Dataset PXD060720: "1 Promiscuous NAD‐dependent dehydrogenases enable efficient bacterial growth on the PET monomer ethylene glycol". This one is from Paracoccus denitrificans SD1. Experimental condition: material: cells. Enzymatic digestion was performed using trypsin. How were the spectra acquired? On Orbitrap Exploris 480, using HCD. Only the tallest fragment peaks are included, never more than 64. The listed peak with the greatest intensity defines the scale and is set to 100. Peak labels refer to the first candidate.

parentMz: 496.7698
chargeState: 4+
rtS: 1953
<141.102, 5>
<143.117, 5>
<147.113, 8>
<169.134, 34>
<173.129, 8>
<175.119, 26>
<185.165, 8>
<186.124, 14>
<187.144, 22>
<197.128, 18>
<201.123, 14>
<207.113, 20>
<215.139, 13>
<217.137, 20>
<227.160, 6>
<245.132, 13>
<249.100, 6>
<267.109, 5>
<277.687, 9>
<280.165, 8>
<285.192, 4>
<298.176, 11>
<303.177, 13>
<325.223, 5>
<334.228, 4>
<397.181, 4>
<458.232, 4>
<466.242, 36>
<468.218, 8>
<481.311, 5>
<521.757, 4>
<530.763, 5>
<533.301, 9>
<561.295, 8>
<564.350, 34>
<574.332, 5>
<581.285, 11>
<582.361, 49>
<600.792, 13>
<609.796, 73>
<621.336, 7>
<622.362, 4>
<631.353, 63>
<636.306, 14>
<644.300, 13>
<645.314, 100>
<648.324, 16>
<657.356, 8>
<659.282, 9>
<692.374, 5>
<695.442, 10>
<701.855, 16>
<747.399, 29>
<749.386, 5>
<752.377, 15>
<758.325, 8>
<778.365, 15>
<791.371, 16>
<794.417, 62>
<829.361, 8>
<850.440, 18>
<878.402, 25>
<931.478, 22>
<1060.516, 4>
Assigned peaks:
- y1 +R, 175.119
- y2 +Q, 303.177
- y5 +SAI, 574.332
- y6 +G, 631.353
- y7 +Y, 794.417
- y8 +H, 931.478
- y8^2, 466.242
- y9 +E, 1060.516
- y9^2, 530.763
- y10^2 +T, 581.285
- y11^2 +G, 609.796
- y12^2 +A, 645.314
- y13^2 +I, 701.855
- y14^2 +T, 752.377
- y16^2 +PV, 850.440
- b3 +VGK, 285.192
- b5 +PV, 481.311
- b6 +T, 582.361
- b7 +I, 695.442
- b15^2, 749.386
- b17^3 +AI, 561.295
- y9-18^2, 521.757
- y11-18^2, 600.792
- y12-18^2, 636.306
- b6-18, 564.350
- internal PV-28, 169.134
- internal VT-28, 173.129
- internal GK, 186.124
- internal TI-28, 187.144
- internal PV, 197.128
- internal VT, 201.123
- internal TI, 215.139
- internal EH-18, 249.100
- internal EH, 267.109
- internal PVT-18, 280.165
- internal PVT, 298.176
- internal KPV, 325.223
Sequences that fit:
- VGKPVTIAGTEHYGSAIQR | 99%
PTMs: none | Calculated mass: 1983.0538 Da | Mass error: -1.9 ppm | Explained intensity: 73% | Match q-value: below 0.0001